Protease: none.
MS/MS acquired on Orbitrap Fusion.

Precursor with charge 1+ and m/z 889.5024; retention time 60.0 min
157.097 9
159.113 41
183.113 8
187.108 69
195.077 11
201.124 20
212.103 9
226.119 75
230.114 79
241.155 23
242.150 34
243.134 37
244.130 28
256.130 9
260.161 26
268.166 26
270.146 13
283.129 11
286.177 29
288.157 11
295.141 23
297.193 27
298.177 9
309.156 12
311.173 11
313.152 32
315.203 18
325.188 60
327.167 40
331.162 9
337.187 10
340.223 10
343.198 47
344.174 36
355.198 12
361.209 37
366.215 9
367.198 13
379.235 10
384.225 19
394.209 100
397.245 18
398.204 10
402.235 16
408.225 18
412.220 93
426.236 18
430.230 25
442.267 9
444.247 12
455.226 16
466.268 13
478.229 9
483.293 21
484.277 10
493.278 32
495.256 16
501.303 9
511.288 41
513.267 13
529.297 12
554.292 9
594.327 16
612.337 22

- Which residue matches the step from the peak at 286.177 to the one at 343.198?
  The gap comes to 57.021. The residue that fits is glycine (G), residue mass 57.021.

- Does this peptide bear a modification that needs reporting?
  No, none.

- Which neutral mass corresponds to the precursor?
  M = (m/z − 1.00728) × 1 = 888.495 Da.

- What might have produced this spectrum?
  SVVGSVTQL (99%)

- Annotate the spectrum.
  a2 159.113, b2 187.108, internal VGS-H2O 226.119, y2-H2O 242.150, internal VGS 244.130, y2 260.161, internal SVT-H2O 270.146, b3 286.177, internal SVT 288.157, a4 315.203, b4-H2O 325.188, b4 343.198, y3 361.209, a5 402.235, b5-H2O 412.220, b5 430.230, y4-H2O 442.267, a6 501.303, b6-H2O 511.288, b6 529.297, b7-H2O 612.337